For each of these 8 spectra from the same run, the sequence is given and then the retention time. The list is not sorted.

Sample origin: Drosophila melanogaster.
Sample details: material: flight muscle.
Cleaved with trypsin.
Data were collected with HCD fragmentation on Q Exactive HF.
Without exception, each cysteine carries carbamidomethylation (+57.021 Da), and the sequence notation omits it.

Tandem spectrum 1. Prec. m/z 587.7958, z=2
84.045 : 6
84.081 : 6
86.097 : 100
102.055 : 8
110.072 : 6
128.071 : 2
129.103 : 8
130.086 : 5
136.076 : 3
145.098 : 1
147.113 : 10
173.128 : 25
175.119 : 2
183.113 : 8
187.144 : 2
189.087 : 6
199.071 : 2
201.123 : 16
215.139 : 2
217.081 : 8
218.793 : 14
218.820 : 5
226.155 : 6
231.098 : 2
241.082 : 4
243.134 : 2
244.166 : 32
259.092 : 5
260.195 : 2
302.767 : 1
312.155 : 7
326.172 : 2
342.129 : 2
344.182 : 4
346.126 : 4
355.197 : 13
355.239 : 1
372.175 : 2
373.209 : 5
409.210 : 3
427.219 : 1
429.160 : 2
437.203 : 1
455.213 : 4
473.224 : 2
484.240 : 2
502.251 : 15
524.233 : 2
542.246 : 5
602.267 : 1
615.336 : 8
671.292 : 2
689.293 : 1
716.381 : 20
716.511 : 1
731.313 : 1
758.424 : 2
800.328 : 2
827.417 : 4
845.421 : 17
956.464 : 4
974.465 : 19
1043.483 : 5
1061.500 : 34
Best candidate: ISEETIEEPK 0.99
Identified fragments: [(84.045, "imm(E-H2O)"), (84.081, "imm(K-NH3)"), (86.097, "imm(L/I)"), (102.055, "imm(E)"), (129.103, "y1-H2O"), (130.086, "y1-NH3"), (147.113, "y1"), (173.128, "a2"), (183.113, "b2-H2O"), (187.144, "internal TI-CO"), (189.087, "internal SE-CO"), (199.071, "internal SE-H2O"), (201.123, "b2"), (215.139, "internal TI"), (217.081, "internal SE"), (226.155, "y2-H2O"), (231.098, "internal ET"), (241.082, "internal EE-H2O"), (243.134, "internal IE"), (244.166, "y2"), (259.092, "internal EE"), (312.155, "b3-H2O"), (326.172, "internal ETI-H2O"), (344.182, "internal ETI"), (346.126, "internal SEE"), (355.197, "y3-H2O"), (372.175, "internal IEE"), (373.209, "y3"), (473.224, "internal EETI"), (484.240, "y4-H2O"), (502.251, "y4"), (542.246, "b5-H2O"), (615.336, "y5"), (716.381, "y6"), (827.417, "y7-H2O"), (845.421, "y7"), (956.464, "y8-H2O"), (974.465, "y8"), (1043.483, "y9-H2O"), (1061.500, "y9")]
tR = 38.7 min

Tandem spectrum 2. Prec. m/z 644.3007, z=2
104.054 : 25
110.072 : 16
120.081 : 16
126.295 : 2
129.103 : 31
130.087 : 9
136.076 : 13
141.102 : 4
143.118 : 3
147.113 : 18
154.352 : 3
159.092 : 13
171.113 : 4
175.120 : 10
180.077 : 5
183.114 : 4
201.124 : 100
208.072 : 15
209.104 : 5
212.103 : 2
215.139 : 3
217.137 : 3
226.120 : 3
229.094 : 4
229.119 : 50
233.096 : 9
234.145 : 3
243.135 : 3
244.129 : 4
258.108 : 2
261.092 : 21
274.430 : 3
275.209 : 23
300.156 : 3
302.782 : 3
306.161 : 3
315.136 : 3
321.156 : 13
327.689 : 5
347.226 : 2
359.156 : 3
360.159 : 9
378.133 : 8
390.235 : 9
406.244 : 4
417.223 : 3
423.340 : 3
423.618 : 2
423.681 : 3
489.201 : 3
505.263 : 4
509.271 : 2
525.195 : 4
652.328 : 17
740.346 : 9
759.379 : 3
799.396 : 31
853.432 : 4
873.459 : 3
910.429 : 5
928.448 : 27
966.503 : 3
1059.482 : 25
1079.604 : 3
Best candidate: DLMEFFDDKK 0.99
Identified fragments: [(104.054, "imm(M)"), (120.081, "imm(F)"), (129.103, "y1-H2O"), (130.087, "y1-NH3"), (147.113, "y1"), (201.124, "a2"), (229.119, "b2"), (233.096, "internal ME-CO"), (244.129, "internal DK"), (261.092, "internal ME"), (275.209, "y2"), (359.156, "internal DDK"), (360.159, "b3"), (378.133, "internal FDD"), (390.235, "y3"), (489.201, "b4"), (505.263, "y4"), (525.195, "internal FFDD"), (652.328, "y5"), (799.396, "y6"), (910.429, "y7-H2O"), (928.448, "y7"), (1059.482, "y8")]
tR = 61.3 min

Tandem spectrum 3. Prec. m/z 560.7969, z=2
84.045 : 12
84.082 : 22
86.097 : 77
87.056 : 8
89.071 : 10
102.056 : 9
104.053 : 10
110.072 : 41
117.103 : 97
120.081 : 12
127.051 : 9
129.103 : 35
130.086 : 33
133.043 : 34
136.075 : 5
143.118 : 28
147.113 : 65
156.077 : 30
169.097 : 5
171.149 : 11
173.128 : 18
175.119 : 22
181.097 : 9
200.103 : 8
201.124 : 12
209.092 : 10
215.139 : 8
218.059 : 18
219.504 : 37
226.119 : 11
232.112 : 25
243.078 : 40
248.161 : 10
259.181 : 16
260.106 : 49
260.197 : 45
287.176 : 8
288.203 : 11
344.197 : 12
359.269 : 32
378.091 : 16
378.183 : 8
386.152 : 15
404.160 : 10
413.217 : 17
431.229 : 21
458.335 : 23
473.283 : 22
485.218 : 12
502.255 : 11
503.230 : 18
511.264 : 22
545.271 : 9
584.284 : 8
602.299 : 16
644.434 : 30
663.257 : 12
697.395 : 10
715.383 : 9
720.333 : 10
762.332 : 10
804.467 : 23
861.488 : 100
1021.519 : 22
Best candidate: VCGCSVVVIK 0.99
Identified fragments: [(84.082, "imm(K-NH3)"), (86.097, "imm(L/I)"), (129.103, "y1-H2O"), (130.086, "y1-NH3"), (133.043, "imm(C(cam))"), (147.113, "y1"), (218.059, "internal CG"), (232.112, "a2"), (260.106, "b2"), (260.197, "y2"), (359.269, "y3"), (378.091, "internal CGC"), (404.160, "internal GCSV"), (458.335, "y4"), (502.255, "y9-H2O^2"), (511.264, "y9^2"), (644.434, "y6"), (663.257, "b6"), (762.332, "b7"), (804.467, "y7"), (861.488, "y8"), (1021.519, "y9")]
tR = 41.3 min

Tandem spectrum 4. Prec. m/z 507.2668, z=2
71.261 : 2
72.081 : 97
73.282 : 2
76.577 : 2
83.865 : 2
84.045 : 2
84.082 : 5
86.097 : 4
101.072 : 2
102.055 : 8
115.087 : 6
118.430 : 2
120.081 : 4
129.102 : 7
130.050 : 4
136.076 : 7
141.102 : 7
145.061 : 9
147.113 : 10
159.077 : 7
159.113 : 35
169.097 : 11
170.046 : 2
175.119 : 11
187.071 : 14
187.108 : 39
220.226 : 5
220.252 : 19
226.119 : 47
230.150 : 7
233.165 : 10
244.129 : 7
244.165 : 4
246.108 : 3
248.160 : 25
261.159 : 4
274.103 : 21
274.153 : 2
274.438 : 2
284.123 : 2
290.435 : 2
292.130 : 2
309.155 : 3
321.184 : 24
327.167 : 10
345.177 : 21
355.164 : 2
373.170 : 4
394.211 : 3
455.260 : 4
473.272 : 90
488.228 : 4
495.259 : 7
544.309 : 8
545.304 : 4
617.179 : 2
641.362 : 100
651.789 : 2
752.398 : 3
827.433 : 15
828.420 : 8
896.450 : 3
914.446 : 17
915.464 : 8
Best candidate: VSGEPAPQTK 0.99
Identified fragments: [(72.081, "imm(V)"), (84.045, "imm(E-H2O)"), (84.082, "imm(K-NH3)"), (101.072, "imm(Q)"), (102.055, "imm(E)"), (129.102, "y1-H2O"), (145.061, "internal SG"), (147.113, "y1"), (159.077, "internal GE-CO"), (159.113, "a2"), (169.097, "b2-H2O"), (187.071, "internal GE"), (187.108, "b2"), (226.119, "b3-H2O"), (230.150, "y2-H2O"), (244.129, "b3"), (248.160, "y2"), (274.103, "internal SGE"), (284.123, "internal GEP"), (309.155, "internal PQT-H2O"), (321.184, "y6^2"), (327.167, "internal PQT"), (345.177, "a4"), (355.164, "b4-H2O"), (373.170, "b4"), (394.211, "internal PAPQ"), (455.260, "y4-H2O"), (473.272, "y4"), (495.259, "internal PAPQT"), (544.309, "y5"), (641.362, "y6"), (752.398, "y7-H2O"), (827.433, "y8"), (896.450, "y9-H2O")]
tR = 18.7 min

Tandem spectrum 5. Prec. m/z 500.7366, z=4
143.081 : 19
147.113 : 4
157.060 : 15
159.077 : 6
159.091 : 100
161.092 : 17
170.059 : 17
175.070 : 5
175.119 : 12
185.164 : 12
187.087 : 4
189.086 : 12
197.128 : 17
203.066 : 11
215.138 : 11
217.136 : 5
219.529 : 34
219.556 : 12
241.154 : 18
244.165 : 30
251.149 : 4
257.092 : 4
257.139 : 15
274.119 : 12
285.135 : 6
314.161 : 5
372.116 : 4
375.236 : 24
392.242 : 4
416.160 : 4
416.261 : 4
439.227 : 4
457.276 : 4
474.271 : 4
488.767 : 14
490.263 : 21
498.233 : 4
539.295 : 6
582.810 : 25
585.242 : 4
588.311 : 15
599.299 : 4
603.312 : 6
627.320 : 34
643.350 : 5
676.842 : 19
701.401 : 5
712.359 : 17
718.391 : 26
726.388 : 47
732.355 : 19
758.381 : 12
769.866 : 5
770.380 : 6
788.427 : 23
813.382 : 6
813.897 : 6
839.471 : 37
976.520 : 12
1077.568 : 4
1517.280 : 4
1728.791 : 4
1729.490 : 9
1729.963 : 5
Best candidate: STWSDAGMSTHIVHDVTR 0.99
Identified fragments: [(159.091, "imm(W)"), (161.092, "a2"), (175.070, "internal SD-CO"), (175.119, "y1"), (189.086, "b2"), (203.066, "internal SD"), (251.149, "internal HI"), (274.119, "internal WS"), (314.161, "y5^2"), (375.236, "y3"), (439.227, "internal STHI"), (488.767, "y8^2"), (490.263, "y4"), (539.295, "y9^2"), (582.810, "y10^2"), (627.320, "y5"), (676.842, "y12^2"), (712.359, "y13^2"), (726.388, "y6"), (769.866, "y14^2"), (813.382, "y15^2"), (839.471, "y7"), (976.520, "y8"), (1077.568, "y9")]
tR = 48.3 min

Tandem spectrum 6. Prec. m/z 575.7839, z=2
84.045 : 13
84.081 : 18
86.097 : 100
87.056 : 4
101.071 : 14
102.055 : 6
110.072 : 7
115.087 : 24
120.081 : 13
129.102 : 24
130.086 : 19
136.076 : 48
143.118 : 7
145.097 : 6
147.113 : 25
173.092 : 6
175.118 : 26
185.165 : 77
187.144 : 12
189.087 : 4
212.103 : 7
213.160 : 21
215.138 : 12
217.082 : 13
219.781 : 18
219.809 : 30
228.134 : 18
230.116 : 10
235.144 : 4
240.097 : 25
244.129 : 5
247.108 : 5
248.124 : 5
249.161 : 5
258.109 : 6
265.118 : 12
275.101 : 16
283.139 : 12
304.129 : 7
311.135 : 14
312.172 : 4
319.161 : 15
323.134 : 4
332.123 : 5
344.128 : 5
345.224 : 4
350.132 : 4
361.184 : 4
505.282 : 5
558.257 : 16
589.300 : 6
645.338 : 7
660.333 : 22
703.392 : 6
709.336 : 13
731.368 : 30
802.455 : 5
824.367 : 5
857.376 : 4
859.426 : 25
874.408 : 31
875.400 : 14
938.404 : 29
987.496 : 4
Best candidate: VLNDGM[+15.9949]AGMVK 0.95
Identified fragments: [(84.081, "imm(K-NH3)"), (86.097, "imm(L/I)"), (87.056, "imm(N)"), (129.102, "y1-H2O"), (130.086, "y1-NH3"), (147.113, "y1"), (185.165, "a2"), (213.160, "b2"), (505.282, "y5"), (645.338, "y7-CH4SO"), (709.336, "y7"), (824.367, "y8"), (874.408, "y9-CH4SO"), (938.404, "y9"), (987.496, "y10-CH4SO")]
tR = 36.4 min

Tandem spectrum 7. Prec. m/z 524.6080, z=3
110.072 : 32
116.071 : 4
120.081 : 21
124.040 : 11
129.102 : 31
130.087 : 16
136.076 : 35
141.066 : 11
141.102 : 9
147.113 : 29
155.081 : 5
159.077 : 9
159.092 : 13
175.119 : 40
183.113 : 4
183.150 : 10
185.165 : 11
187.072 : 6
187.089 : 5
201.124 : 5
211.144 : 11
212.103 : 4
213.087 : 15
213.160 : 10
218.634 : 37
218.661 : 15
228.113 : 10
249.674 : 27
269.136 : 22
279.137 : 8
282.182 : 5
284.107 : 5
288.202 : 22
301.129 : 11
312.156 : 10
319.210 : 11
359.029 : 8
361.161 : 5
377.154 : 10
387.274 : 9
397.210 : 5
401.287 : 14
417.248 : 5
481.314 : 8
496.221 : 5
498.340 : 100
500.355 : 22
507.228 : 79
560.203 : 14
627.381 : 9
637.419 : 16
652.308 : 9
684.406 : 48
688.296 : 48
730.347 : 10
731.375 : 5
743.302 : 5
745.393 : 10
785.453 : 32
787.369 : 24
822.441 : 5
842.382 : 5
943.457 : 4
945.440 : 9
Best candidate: KPMTDDVTGEPLIR 0.99
Identified fragments: [(175.119, "y1"), (249.674, "y4^2"), (288.202, "y2"), (397.210, "internal GEPL"), (401.287, "y3"), (481.314, "y4-NH3"), (498.340, "y4"), (560.203, "internal PMTDD"), (627.381, "y5"), (684.406, "y6"), (688.296, "b6"), (785.453, "y7"), (787.369, "b7"), (945.440, "b9")]
tR = 44.9 min

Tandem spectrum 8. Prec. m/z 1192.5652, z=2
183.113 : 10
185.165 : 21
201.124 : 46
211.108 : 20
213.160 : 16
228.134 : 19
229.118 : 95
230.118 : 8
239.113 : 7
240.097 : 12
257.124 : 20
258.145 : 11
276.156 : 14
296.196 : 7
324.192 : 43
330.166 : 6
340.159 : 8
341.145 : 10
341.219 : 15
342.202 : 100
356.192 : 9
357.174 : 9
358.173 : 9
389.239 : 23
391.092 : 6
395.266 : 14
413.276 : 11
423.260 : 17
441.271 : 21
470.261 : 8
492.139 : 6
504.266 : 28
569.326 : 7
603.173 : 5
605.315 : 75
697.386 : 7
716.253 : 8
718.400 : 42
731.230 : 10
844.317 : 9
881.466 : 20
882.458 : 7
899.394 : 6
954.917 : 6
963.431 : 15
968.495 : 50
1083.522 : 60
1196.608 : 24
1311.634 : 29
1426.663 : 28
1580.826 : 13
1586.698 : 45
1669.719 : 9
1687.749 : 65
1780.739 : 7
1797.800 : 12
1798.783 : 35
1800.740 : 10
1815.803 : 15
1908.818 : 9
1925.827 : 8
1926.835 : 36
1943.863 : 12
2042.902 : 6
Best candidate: EVLVQQTCDDIDSYITDLEK 0.99
Identified fragments: [(185.165, "internal VL-CO"), (201.124, "a2"), (211.108, "b2-H2O"), (213.160, "internal VL"), (228.134, "internal VQ"), (229.118, "b2"), (257.124, "internal QQ"), (258.145, "y2-H2O"), (276.156, "y2"), (324.192, "b3-H2O"), (330.166, "internal ITD"), (340.159, "internal QQT-H2O"), (341.219, "internal LVQ"), (342.202, "b3"), (356.192, "internal VQQ"), (358.173, "internal QQT"), (389.239, "y3"), (391.092, "internal CDD"), (413.276, "a4"), (423.260, "b4-H2O"), (441.271, "b4"), (492.139, "internal TCDD"), (504.266, "y4"), (569.326, "b5"), (605.315, "y5"), (697.386, "b6"), (718.400, "y6"), (881.466, "y7"), (899.394, "y15-H2O^2"), (963.431, "y16-H2O^2"), (968.495, "y8"), (1083.522, "y9"), (1196.608, "y10"), (1311.634, "y11"), (1426.663, "y12"), (1586.698, "y13"), (1669.719, "y14-H2O"), (1687.749, "y14"), (1797.800, "y15-H2O"), (1798.783, "y15-NH3"), (1815.803, "y15"), (1925.827, "y16-H2O"), (1926.835, "y16-NH3"), (1943.863, "y16"), (2042.902, "y17")]
tR = 76.5 min